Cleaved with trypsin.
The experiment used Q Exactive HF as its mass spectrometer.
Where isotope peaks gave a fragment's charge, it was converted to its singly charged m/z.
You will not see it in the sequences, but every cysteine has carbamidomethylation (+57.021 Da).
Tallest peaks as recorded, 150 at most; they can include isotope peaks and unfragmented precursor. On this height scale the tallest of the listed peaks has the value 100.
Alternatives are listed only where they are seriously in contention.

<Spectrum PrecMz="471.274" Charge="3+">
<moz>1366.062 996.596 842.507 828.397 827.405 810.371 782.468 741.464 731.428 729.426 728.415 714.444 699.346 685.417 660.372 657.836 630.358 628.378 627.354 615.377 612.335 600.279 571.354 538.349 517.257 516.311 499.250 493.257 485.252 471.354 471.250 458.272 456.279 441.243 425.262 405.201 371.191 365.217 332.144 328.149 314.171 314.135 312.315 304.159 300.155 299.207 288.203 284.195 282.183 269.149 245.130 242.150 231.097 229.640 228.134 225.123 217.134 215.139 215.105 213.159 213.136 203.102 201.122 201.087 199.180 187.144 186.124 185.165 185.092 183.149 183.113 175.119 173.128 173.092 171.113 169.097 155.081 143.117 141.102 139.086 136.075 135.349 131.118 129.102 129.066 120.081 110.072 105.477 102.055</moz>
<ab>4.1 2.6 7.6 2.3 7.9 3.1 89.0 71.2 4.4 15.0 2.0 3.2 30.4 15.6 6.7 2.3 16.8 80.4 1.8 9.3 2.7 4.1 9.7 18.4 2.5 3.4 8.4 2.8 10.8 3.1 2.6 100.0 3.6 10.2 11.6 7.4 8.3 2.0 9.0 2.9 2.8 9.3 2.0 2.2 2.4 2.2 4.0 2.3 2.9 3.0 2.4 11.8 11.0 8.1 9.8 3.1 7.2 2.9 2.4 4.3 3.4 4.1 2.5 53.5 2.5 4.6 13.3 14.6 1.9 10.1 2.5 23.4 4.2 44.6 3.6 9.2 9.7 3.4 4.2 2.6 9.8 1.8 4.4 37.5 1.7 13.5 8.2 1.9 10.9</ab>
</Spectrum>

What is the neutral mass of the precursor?
With 1.00728 as the proton mass, (m/z − 1.00728) × 3 = 1410.800 Da.

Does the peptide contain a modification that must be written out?
None to report.

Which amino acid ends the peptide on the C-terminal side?
Arginine [R].

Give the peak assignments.
y1 = 175.119 | y2 = 288.203 | y3 = 425.262 | y3²⁺ = 213.136 | y4 = 538.349 | y5 = 685.417 | y6 = 782.468 | y8 = 996.596 | b2 = 186.124 | b5 = 517.257 | b6 = 630.358 | b2-NH3 = 169.097 | b5-H2O = 499.250 | b6-H2O = 612.335 | TET-H2O internal = 314.135 | TET internal = 332.144 | immonium E = 102.055 | immonium H = 110.072 | immonium F = 120.081

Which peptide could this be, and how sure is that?
GKTETIPFLHLR (confidence 99%)

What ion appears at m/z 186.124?
Peak m/z 186.124 -> b2: the first 2 residues (GK), charge 1+.